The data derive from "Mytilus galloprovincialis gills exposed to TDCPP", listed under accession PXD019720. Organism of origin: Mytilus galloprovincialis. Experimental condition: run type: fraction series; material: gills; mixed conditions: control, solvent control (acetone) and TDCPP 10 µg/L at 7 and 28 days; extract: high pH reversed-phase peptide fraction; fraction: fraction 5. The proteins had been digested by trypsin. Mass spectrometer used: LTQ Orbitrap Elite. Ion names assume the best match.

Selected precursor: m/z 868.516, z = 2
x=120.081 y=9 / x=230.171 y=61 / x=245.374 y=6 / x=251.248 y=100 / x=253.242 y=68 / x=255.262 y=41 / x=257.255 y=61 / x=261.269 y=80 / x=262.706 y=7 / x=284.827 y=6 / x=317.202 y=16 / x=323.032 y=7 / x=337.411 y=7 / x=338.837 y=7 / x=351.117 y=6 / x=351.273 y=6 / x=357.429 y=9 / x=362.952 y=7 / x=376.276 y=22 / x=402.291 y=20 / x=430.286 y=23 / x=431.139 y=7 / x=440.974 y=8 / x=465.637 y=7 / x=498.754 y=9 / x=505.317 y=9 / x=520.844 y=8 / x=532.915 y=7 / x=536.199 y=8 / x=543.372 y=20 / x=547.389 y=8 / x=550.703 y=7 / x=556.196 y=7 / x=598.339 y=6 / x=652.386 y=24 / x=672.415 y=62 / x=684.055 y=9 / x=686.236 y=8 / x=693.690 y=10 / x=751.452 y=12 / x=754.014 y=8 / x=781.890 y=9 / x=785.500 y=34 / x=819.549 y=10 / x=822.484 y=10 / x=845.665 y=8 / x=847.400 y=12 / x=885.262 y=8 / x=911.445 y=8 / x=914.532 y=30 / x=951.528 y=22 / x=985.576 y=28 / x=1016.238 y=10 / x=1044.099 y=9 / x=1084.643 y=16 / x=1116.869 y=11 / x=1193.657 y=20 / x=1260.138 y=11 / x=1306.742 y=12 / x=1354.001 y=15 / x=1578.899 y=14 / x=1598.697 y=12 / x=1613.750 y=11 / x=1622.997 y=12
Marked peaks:
| m/z | ion |
|---|---|
| 376.276 | y1 |
| 505.317 | y2 |
| 652.386 | y3 |
| 751.452 | y4 |
| 822.484 | y5 |
| 951.528 | y6 |
| 1193.657 | y8 |
| 1306.742 | y9 |
| 317.202 | b1 |
| 430.286 | b2 |
| 543.372 | b3 |
| 672.415 | b4 |
| 785.500 | b5 |
| 914.532 | b6 |
| 985.576 | b7 |
| 1084.643 | b8 |
| 402.291 | a2 |
| 120.081 | F immonium |
| 230.171 | tag ion |
Candidate sequences:
1. (+229.16)-SLLEIEAVFEK(+229.16) (almost certain)
PTMs: a TMT 6/10/11-plex tag on the N-terminus and a TMT 6/10/11-plex tag on K11 | Cleavages seen: 10 of 10 | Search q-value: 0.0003 | Protein match: Dynein heavy chain, axonemal (MGAL_10B063052, A0A8B6HBF9) | Location: 530-540 | Observed mass: 1735.017 Da | Residues whose order the peaks leave open: none